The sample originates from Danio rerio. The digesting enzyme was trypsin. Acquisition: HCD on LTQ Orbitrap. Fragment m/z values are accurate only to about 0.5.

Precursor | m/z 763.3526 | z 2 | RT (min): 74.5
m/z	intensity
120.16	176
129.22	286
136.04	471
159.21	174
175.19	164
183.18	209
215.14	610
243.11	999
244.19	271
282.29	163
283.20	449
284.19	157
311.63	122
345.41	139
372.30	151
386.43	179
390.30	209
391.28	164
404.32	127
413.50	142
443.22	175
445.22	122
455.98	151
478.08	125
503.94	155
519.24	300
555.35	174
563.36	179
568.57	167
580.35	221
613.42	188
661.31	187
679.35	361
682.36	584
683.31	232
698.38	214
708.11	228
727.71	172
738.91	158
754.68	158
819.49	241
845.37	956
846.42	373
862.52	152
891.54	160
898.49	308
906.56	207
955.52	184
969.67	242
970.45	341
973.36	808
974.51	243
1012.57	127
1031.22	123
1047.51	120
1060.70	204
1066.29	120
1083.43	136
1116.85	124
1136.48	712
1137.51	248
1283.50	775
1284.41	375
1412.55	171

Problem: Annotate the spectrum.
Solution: 175.19 = y1 +R; 519.24 = y4 +QES; 682.36 = y5 +Y; 845.37 = y6 +Y; 973.36 = y7 +Q; 1136.48 = y8 +Y; 1283.50 = y9 +F; 1412.55 = y10 +E; 243.11 = b2 +LE; 390.30 = b3 +F; 372.30 = b3-H2O; 215.14 = a2; 120.16 = F immonium; 136.04 = Y immonium; 683.31 = y5+i; 846.42 = y6+i; 974.51 = y7+i; 1137.51 = y8+i; 1284.41 = y9+i

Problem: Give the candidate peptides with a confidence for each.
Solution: LEFYQYYQESR
How sure: 0.99
Alternatives: none in contention

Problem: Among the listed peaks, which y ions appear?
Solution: y1, y4, y5, y6, y7, y8, y9 and y10.

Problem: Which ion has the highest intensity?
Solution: At m/z 243.11: b2, corresponding to the first 2 residues (LE), charge 1+.